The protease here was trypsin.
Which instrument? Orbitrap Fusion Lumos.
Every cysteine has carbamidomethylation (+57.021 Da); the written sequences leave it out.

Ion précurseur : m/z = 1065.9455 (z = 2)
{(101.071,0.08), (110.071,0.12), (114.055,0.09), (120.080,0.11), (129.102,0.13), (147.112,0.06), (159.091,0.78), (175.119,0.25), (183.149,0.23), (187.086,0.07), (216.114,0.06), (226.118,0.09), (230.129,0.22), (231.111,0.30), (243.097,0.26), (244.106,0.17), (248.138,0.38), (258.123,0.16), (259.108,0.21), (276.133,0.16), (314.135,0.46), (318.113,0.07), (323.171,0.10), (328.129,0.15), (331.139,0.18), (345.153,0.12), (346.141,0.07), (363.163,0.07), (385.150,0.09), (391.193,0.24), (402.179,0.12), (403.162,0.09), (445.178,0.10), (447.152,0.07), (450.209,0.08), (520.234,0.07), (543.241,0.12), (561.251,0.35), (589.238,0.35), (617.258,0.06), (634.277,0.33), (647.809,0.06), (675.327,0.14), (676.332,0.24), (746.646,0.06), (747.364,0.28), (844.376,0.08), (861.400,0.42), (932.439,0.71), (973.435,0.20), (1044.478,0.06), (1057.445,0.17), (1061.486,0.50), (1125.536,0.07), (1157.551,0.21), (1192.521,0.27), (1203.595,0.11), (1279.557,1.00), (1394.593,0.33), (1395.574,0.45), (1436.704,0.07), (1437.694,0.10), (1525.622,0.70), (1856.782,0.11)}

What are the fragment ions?
a1 at 101.07, imm. F at 120.08, imm. W at 159.09, y1 at 175.12, GW-CO internal at 216.11, GW internal at 244.11, a2 at 248.14, b2-H2O at 258.12, b2-NH3 at 259.11, b2 at 276.13, SGW internal at 331.14, b3-H2O at 345.15, b3-NH3 at 346.14, b3 at 363.16, y3 at 391.19, b4-H2O at 402.18, b4-NH3 at 403.16, y4 at 520.23, b5-NH3 at 589.24, y5-NH3 at 617.26, y5 at 634.28, y6 at 747.36, y7-NH3 at 844.38, y7 at 861.40, y8 at 932.44, precursor-NH3++ at 1057.45, y9 at 1061.49, y10 at 1192.52, y11 at 1279.56, y12 at 1394.59, y13 at 1525.62

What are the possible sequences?
QFSGWMDSMEANLNESER 99%

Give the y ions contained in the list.
y1, y3, y4, y5, y6, y7, y8, y9, y10, y11, y12 and y13.